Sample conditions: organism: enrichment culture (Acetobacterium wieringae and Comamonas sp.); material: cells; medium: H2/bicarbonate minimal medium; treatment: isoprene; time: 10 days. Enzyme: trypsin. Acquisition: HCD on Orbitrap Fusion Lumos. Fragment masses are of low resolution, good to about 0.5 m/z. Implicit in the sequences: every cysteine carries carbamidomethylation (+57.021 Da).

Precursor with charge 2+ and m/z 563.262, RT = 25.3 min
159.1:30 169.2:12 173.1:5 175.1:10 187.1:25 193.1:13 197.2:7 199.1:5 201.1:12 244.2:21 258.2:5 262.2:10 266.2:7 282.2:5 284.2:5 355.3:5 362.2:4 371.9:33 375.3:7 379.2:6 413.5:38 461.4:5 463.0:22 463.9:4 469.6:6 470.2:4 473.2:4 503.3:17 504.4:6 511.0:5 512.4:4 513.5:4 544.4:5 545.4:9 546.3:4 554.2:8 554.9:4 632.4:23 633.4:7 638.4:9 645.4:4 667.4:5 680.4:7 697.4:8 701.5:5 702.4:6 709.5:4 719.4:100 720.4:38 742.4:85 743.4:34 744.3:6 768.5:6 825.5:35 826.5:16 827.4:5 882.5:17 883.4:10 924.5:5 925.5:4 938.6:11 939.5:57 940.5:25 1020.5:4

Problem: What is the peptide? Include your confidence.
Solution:
1) DAGYSEQLSR, 99%

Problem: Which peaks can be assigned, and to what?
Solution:
159.1  a2
169.2  b2-H2O
175.1  y1
187.1  b2
244.2  b3
262.2  y2
375.3  y3
379.2  a4
470.2  y8++
503.3  y4
504.4  y4 iso1
632.4  y5
633.4  y5 iso1
701.5  y6-H2O
702.4  y6-NH3
719.4  y6
720.4  y6 iso1
882.5  y7
883.4  y7 iso1
939.5  y8
940.5  y8 iso1